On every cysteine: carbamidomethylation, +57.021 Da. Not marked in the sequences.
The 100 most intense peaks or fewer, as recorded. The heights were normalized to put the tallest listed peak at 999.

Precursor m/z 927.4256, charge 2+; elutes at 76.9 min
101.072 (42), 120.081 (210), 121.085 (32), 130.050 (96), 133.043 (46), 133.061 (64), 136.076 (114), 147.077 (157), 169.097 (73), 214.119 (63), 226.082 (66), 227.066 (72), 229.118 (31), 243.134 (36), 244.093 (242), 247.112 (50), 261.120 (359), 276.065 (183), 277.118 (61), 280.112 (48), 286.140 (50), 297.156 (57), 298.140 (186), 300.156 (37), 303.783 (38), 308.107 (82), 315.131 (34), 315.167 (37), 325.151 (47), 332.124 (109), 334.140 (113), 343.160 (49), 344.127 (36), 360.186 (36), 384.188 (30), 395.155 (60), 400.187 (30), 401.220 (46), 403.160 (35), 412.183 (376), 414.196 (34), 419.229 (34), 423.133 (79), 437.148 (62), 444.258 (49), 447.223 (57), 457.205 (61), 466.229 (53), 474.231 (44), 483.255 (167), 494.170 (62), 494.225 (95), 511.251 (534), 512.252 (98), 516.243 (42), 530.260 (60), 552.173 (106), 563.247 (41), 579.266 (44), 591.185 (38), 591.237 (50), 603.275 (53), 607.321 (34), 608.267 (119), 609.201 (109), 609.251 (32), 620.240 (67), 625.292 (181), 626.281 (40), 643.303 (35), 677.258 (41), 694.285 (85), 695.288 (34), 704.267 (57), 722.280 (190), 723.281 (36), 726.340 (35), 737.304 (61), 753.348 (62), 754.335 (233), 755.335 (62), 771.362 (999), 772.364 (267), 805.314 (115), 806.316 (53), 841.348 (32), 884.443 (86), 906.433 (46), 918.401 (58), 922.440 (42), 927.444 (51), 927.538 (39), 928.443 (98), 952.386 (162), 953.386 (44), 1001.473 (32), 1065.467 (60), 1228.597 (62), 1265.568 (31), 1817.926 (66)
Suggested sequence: DCFEGLFTIPAENVNQ
Certainty: 0.99
Modifications: only the fixed ones; Elemental formula: C81H120N20O28S; Theoretical neutral mass: 1852.8302 Da; Precursor mass error: +3.5 ppm; Cleavage: one end was not made by the enzyme; Residues the ladder does not order: D1-C2, F7-T8, P10-A11
Fragment matches:
ion	m/z
y1	147.077
y2	261.120
y3	360.186
y4	474.231
y5	603.275
y7	771.362
y8	884.443
b2	276.065
b3	423.133
b4	552.173
b5	609.201
b6	722.280
y1-NH3	130.050
y2-NH3	244.093
y3-NH3	343.160
y4-NH3	457.205
y7-H2O	753.348
y7-NH3	754.335
b5-H2O	591.185
b6-H2O	704.267
b8-H2O	952.386
b9-H2O	1065.467
a6	694.285
int(PA)	169.097
int(NV)	214.119
int(FE)	277.118
int(CF-CO)	280.112
int(PAE)	298.140
int(EGL)	300.156
int(CF)	308.107
int(AEN)	315.131
int(FEG)	334.140
int(PAEN)	412.183
int(AENV)	414.196
int(GLFT)	419.229
int(CFE)	437.148
int(FEGL)	447.223
int(CFEG)	494.170
int(PAENV)	511.251
int(PAENVN)	625.292
Imm-Q	101.072
Imm-F	120.081
Imm-C(cam)	133.043
Imm-F iso1	121.085
int(PAENV) iso1	512.252
a6 iso1	695.288
b6 iso1	723.281
y7-NH3 iso1	755.335
y7 iso1	772.364
b8-H2O iso1	953.386

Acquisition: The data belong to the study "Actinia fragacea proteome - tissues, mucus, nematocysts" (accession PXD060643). This one is from Actinia fragacea. Sample details: extract: SDT buffer protein extract, trypsin digest. Peptides were generated by digestion with trypsin. Fragment spectra were generated by HCD and measured on Q Exactive HF.